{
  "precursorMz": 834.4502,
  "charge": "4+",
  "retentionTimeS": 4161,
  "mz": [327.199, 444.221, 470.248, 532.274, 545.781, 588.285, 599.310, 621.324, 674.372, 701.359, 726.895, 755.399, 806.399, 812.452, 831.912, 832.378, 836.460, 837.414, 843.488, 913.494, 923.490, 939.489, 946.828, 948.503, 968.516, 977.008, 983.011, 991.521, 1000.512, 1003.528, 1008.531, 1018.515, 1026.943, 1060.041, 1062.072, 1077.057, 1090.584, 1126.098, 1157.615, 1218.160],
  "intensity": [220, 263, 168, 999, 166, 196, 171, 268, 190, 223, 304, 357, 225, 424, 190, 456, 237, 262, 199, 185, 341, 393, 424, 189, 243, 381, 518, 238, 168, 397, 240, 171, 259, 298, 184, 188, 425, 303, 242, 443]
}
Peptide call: LNVGLAC(cam)TAALAGAAVLNHAEVVSLITDDATKR - weak, 60%
Peak annotations: 806.399 (y7), 1062.072 (y20^2+), 1090.584 (y21^2+), 1126.098 (y22^2+), 1218.160 (y24^2+), 946.828 (y28^3+), 1003.528 (y30^3+), 327.199 (b3), 1000.512 (b21-H2O^2+)

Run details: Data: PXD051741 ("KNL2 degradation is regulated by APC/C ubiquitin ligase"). The sample under study is from Arabidopsis thaliana. Proteolysis was carried out with trypsin. Source instrument: maXis.